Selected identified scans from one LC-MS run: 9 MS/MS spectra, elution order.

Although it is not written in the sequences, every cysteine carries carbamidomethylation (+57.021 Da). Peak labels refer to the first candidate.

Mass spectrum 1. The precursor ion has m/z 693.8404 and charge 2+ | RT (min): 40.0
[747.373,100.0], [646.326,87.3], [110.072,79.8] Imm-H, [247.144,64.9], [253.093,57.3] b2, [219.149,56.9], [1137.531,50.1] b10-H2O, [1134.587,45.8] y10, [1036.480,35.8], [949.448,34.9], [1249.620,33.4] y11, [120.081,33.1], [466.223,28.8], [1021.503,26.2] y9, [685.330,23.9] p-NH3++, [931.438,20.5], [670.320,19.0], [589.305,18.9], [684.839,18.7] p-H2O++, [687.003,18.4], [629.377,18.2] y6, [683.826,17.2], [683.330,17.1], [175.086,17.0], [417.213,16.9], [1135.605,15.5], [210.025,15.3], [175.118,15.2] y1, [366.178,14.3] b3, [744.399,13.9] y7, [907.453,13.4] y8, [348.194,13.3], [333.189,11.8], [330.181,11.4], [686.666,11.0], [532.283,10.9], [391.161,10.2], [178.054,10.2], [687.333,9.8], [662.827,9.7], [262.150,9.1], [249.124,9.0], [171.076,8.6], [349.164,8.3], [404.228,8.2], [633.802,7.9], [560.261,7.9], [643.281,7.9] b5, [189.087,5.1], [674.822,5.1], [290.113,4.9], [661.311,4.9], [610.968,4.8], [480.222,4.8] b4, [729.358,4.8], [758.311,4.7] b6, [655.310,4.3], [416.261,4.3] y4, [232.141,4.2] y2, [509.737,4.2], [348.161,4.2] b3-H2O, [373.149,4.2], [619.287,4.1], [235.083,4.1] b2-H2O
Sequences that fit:
1) HDLNYDNVALGR	0.99
Precursor mass error: -1.8 ppm | Species: Synechocystis sp.

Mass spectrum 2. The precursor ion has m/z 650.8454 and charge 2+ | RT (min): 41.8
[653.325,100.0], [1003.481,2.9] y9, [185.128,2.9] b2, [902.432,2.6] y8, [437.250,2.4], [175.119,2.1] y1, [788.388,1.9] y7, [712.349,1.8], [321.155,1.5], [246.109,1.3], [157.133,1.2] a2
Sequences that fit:
1) LALTNGEENLAR	0.90
Precursor mass error: -1.6 ppm | Species: Synechocystis sp.

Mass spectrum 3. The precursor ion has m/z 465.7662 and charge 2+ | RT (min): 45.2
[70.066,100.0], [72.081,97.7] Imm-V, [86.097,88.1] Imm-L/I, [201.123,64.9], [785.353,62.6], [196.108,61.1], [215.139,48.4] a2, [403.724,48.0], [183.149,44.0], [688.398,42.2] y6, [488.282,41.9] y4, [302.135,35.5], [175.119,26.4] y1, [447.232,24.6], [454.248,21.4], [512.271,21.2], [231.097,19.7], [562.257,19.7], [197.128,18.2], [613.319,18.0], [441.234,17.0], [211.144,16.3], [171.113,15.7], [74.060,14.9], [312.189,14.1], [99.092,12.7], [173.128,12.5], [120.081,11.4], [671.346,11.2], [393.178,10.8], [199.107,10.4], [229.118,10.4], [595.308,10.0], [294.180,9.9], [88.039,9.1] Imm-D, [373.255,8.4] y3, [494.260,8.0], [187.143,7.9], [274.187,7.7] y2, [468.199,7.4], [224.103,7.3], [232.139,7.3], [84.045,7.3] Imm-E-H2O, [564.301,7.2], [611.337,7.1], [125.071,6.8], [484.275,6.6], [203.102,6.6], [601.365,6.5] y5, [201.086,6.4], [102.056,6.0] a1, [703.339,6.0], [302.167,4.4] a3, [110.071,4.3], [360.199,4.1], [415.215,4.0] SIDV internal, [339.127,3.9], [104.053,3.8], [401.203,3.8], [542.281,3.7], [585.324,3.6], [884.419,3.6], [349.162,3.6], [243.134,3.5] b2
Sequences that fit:
1) EISIDVVR	0.99
Precursor mass error: -0.4 ppm | Species: Synechocystis sp.

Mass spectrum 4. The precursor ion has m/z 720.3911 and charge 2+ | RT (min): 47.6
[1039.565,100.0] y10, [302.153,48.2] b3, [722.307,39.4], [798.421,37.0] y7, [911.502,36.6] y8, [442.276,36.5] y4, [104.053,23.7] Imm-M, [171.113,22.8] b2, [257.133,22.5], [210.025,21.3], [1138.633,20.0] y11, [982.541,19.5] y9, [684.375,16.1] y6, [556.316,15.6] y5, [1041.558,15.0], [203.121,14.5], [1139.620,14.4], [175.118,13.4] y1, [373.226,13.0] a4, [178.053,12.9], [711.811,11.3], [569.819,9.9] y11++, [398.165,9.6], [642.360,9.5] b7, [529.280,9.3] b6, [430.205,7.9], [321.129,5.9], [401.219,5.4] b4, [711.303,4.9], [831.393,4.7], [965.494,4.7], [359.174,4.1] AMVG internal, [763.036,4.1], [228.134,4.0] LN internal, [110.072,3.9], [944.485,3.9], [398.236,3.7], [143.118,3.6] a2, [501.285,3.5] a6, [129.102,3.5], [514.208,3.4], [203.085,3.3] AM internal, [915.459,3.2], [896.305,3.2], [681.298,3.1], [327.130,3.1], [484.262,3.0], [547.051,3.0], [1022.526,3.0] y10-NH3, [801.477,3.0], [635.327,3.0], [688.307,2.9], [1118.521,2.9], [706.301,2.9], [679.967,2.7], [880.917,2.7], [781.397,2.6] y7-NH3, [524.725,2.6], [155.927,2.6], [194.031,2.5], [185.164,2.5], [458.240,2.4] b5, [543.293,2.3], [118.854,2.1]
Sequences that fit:
1) VAMVGALNQNPGLR	0.99
Precursor mass error: -2.7 ppm | Species: Synechocystis sp.

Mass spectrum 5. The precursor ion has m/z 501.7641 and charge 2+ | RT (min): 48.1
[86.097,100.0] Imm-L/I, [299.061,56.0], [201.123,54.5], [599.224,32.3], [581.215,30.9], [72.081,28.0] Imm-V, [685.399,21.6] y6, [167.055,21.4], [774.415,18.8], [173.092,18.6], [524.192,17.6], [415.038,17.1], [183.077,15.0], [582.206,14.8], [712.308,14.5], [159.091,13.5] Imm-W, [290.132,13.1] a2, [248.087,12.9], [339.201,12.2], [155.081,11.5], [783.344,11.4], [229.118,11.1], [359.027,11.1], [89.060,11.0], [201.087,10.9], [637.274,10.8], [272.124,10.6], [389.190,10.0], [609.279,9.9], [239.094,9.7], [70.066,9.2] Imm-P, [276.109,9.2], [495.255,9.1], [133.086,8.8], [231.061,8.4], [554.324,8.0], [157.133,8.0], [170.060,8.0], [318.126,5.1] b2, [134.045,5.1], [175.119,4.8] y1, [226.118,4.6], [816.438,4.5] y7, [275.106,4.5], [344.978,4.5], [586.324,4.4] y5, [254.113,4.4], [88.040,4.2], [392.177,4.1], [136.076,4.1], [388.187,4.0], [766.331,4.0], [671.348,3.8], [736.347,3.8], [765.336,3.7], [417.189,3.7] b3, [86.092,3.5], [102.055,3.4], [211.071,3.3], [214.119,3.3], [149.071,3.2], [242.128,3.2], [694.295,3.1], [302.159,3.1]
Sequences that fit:
1) WMVLSNPR	0.95
Precursor mass error: +2.0 ppm | Species: Synechocystis sp.

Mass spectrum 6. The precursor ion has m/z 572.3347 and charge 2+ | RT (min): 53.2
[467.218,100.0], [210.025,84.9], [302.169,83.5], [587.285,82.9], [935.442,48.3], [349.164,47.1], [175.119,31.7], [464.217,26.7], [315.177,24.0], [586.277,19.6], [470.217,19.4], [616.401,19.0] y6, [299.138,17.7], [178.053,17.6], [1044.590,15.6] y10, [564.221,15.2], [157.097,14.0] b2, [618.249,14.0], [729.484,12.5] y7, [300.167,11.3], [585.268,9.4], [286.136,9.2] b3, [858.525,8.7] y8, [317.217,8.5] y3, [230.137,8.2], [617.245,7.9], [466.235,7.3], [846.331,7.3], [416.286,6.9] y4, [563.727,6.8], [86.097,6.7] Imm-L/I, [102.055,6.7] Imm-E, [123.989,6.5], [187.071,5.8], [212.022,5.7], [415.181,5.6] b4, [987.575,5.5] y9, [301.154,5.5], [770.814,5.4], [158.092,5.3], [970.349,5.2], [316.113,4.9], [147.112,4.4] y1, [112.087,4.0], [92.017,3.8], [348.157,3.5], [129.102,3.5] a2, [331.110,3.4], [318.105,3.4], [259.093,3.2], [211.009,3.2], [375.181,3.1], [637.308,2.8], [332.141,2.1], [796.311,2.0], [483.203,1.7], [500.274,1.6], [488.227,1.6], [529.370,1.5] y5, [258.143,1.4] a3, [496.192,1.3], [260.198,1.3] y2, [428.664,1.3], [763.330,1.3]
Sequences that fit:
1) VGEEISIVGIK	0.90
Precursor mass error: +0.1 ppm | Species: Synechocystis sp.

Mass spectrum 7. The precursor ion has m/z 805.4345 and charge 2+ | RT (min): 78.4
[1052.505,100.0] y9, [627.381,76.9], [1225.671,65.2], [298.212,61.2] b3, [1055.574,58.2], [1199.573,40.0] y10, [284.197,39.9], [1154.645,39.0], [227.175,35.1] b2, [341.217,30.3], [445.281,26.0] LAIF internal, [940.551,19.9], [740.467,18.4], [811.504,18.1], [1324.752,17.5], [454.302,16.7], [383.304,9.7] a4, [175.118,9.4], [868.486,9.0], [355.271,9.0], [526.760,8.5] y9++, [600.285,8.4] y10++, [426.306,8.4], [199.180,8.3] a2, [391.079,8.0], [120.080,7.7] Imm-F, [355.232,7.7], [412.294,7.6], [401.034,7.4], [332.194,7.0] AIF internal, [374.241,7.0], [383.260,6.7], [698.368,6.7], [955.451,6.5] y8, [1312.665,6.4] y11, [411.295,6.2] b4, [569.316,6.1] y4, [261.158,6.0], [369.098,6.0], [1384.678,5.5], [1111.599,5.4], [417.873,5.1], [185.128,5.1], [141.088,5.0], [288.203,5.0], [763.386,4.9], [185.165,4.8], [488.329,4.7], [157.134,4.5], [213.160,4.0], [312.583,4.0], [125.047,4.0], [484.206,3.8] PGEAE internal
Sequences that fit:
1) LLAIFPGEAEFFQK	0.90
Precursor mass error: -0.5 ppm | Species: Synechocystis sp.
Another precursor seems to contribute: LGIVAVDEAIPLELR, 2+, precursor 804.47. Ions: 175.12 is y1, 284.20 is b3, 288.20 is y2, 454.30 is b5, 627.38 is y5, 740.47 is y6, 811.50 is y7, 940.55 is y8, 1055.57 is y9, 1154.65 is y10, 1225.67 is y11, 1324.75 is y12

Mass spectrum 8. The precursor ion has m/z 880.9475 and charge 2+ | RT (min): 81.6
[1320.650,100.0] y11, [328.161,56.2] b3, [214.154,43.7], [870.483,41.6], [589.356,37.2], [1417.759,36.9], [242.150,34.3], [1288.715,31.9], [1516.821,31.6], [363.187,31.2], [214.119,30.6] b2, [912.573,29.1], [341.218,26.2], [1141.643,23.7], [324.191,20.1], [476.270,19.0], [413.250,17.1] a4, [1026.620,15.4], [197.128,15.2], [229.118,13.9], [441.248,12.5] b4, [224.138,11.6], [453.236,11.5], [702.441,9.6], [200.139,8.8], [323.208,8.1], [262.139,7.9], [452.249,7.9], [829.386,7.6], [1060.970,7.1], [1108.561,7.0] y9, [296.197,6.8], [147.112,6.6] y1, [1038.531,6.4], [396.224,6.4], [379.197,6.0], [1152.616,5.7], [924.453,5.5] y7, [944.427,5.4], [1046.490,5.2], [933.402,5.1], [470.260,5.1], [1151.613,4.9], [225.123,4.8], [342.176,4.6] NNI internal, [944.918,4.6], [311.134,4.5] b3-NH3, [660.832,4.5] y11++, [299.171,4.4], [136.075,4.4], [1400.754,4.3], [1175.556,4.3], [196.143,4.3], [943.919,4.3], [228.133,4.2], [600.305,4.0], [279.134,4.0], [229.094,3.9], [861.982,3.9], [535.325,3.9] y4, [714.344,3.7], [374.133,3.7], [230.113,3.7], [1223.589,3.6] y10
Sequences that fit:
1) VNNIPDALMEEFLQK	0.99
Precursor mass error: -0.6 ppm | Species: Synechocystis sp.
Another precursor seems to contribute: QLVEFDNPLILITDK, 2+, precursor 879.49. Ions: 242.15 is b2, 262.14 is y2, 341.22 is b3, 363.19 is y3, 470.26 is b4, 476.27 is y4, 589.36 is y5, 702.44 is y6, 912.57 is y8, 1026.62 is y9, 1141.64 is y10, 1288.72 is y11, 1417.76 is y12, 1516.82 is y13

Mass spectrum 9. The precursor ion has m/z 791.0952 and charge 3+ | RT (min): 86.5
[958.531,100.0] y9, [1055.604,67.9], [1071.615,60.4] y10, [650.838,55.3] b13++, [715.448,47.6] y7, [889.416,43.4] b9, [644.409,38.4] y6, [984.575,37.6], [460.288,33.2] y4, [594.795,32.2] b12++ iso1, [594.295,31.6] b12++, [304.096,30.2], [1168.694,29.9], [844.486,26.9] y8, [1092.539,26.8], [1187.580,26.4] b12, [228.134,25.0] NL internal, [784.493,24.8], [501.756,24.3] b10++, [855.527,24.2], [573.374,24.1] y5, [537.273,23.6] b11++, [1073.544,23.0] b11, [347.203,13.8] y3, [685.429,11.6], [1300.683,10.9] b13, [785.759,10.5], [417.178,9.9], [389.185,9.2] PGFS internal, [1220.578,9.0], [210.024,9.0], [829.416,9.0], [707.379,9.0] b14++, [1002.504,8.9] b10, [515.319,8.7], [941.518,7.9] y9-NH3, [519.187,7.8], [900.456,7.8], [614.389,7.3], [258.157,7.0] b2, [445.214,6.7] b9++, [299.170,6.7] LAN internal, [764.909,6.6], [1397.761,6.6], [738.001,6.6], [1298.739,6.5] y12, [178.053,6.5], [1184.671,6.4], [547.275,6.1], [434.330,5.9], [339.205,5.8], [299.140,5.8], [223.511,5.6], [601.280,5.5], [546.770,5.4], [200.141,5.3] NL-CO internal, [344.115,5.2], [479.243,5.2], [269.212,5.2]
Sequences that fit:
1) RTPGFSGADLANLLNEAAILTAR	0.99
Precursor mass error: -0.8 ppm | Species: Synechocystis sp.

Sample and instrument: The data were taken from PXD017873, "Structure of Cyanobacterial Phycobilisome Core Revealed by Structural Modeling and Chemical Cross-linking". The sample material stems from Synechocystis sp. PCC 6803 substr. GT-S. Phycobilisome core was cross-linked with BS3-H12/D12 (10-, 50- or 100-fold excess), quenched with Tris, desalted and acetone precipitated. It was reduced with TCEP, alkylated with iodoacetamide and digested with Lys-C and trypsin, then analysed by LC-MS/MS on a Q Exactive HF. Recorded for this sample: treatment: BS3 chemical cross-linking. Digestion: trypsin. Instrument for these spectra: Q Exactive HF.